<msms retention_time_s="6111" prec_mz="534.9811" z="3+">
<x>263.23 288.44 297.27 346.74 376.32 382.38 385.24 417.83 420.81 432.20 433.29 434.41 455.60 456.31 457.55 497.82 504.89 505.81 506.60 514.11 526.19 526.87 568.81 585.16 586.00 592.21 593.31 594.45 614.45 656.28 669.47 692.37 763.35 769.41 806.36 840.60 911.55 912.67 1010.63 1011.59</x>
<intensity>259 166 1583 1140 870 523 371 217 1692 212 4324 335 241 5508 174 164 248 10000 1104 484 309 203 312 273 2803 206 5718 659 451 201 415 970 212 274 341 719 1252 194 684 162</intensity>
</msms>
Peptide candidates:
* [TMT6plex]-LSPELAAVC[Carbamidomethyl]GK[TMT6plex] (99%)
Modifications: a TMT 6/10/11-plex tag on the N-terminus, carbamidomethylation on C9 and a TMT 6/10/11-plex tag on K11
Matched intensity: 89%
Protein match: SWIB/MDM2 and DEK domain protein (PAPYR_3864, A0ABQ8UNX2)
Location: 199-209
Measured neutral mass: 1601.921 Da
Peak identities:
b8 2+ 505.81
y3 593.31
b7 2+ 456.31
y2 433.29
b9 2+ 586.00
b6 2+ 420.81
y3 2+ 297.27
b7 911.55
y4 2+ 346.74
y4 692.37
y1 376.32
b6 840.60
b8 1010.63
y3 iso1 594.45
y5 2+ 382.38
b10 2+ 614.45
b5 2+ 385.24
y2 iso1 434.41
b5 769.41
y6 2+ 417.83
y5 763.35
b4 656.28
b7 iso1 912.67
b8 iso1 1011.59

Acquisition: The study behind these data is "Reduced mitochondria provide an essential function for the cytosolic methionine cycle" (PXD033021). The sample analysed here came from Paratrimastix pyriformis. Conditions of this sample: material: cells; tmt channels: differential centrifugation subcellular fractions (LOPIT). The proteins had been digested by trypsin. The instrument in this experiment was Orbitrap Fusion; ions were fragmented by CID. Fragment tolerance: 0.5 m/z.